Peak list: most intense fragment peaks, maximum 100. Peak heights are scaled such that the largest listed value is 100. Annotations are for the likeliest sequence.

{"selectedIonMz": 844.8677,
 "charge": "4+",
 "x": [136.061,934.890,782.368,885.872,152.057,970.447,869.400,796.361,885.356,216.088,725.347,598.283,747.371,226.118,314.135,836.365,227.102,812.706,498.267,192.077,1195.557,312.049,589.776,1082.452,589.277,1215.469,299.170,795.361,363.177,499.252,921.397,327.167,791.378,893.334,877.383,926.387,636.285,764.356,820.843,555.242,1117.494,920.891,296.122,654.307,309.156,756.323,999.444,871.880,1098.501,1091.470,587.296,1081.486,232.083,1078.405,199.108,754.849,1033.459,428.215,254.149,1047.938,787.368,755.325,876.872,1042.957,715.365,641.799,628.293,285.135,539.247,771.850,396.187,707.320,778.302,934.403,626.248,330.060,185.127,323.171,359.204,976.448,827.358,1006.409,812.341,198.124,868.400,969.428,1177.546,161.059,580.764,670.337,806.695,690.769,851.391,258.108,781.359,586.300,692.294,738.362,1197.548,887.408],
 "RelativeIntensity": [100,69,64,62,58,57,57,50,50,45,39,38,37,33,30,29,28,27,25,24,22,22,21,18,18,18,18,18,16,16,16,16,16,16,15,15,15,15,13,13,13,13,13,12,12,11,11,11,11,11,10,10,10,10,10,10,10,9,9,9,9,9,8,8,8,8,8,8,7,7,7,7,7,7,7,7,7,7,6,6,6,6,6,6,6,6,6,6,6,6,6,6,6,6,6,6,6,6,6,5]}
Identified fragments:
- 185.127: y1 +R(+10.01)
- 299.170: y2 +N
- 428.215: y3 +E
- 499.252: y4 +A
- 628.293: y5 +E
- 725.347: y6 +P
- 363.177: y6++
- 782.368: y7 +G
- 869.400: y8 +S
- 970.447: y9 +T
- 1098.501: y10 +Q
- 1195.557: y11 +P
- 598.283: y11++
- 641.799: y12++ +S
- 754.849: y14++ +PE
- 254.149: b2 +R(+10.01)S
- 778.302: b6
- 893.334: b7 +D
- 1078.405: b9 +GQ
- 1215.469: b10 +H
- 885.356: b15++
- 934.890: b16++ +V
- 1047.938: b18++ +PE
- 764.356: y7-H2O
- 851.391: y8-H2O
- 1177.546: y11-H2O
- 589.277: y11-H2O++
- 589.776: y11-NH3++
- 323.171: b3-H3PO4
- 1117.494: b10-H3PO4
- 771.850: b14-H3PO4++
- 836.365: b15-H3PO4++
- 1082.452: b19-H2O++
- 198.124: int PQ-CO
- 199.108: int PE-CO
- 226.118: int PQ
- 227.102: int PE
- 258.108: int QE
- 296.122: int PES-H2O
- 309.156: int PQT-H2O
- 314.135: int PES
- 327.167: int PQT
- 539.247: int PESPQ
- 555.242: int PAQEE
- 654.307: int PAQEEV
- 885.872: b15++ 13C
Sequence: R(+10.01)SS(+79.97)EEVDGQHPAQEEVPESPQTSGPEAENR(+10.01)
Reliability: leaning
Runners-up: R(+10.01)S(+79.97)SEEVDGQHPAQEEVPESPQTSGPEAENR(+10.01) (doubtful)
Precursor neutral mass: 3375.442 Da

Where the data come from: Origin (species): Homo sapiens. Note that the instrument was Orbitrap Fusion.